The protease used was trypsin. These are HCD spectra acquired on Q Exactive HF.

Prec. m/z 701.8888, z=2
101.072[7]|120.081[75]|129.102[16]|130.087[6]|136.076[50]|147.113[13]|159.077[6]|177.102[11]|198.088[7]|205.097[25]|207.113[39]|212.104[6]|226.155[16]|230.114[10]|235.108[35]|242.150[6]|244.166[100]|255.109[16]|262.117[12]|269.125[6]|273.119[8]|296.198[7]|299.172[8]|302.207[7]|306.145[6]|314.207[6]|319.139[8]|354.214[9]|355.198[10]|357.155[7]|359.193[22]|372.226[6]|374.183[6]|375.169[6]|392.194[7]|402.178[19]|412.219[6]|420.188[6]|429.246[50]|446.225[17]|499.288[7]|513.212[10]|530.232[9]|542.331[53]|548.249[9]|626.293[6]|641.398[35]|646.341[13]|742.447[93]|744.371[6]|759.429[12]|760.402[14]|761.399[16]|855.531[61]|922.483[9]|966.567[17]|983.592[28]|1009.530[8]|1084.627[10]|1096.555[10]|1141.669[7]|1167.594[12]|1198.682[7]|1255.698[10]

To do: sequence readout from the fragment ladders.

Precursor m/z 701.8888 at 2+ works out to 1401.763 Da neutral mass.

y ladder, starting at 19.018 for water plus a proton, read from the C-terminus:
y1 147.113: +128.095 = K
y2 244.166: +97.053 = P
y3 372.226: +128.060 = Q
y4 429.246: +57.020 = G
y5 542.331: +113.085 = L/I
y6 641.398: +99.067 = V
y7 742.447: +101.049 = T
y8 855.531: +113.084 = L/I
y9 983.592: +128.061 = Q
y11 1141.669: +158.077 = a mass that would fit A + S, or G + T
y12 1198.682: +57.013 = G
y13 1255.698: +57.016 = G
MH+ - last y ion: 147.07 = F

Beginning at a proton (1.007), read the b ions from the N-terminus:
b2 205.097: +204.090 = a mass that would fit F + G
b3 262.117: +57.020 = G
b4 319.139: +57.022 = G
b5 420.188: +101.049 = T
b6 548.249: +128.061 = Q

The matching peptide is FGGGTQLTVLGQPK; 1401.762 Da is its calculated mass. The ladders do not distinguish L from I.

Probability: 0.99
Peak assignments: imm Q 101.072, imm F 120.081, y1-H2O 129.102, y1-NH3 130.087, y1 147.113, internal GT 159.077, a2 177.102, b2 205.097, internal TQ-H2O 212.104, y2-H2O 226.155, internal TQ 230.114, internal QL 242.150, y2 244.166, b3 262.117, internal GGGT 273.119, internal LTV-H2O 296.198, internal LGQ 299.172, internal LTV 314.207, b4 319.139, y3-H2O 354.214, y3-NH3 355.198, y3 372.226, a5 392.194, b5-H2O 402.178, y4-NH3 412.219, b5 420.188, y4 429.246, b6-H2O 530.232, y5 542.331, b6 548.249, y6 641.398, y7 742.447, b8-H2O 744.371, y8 855.531, y9-NH3 966.567, y9 983.592, y11 1141.669, y12 1198.682, y13 1255.698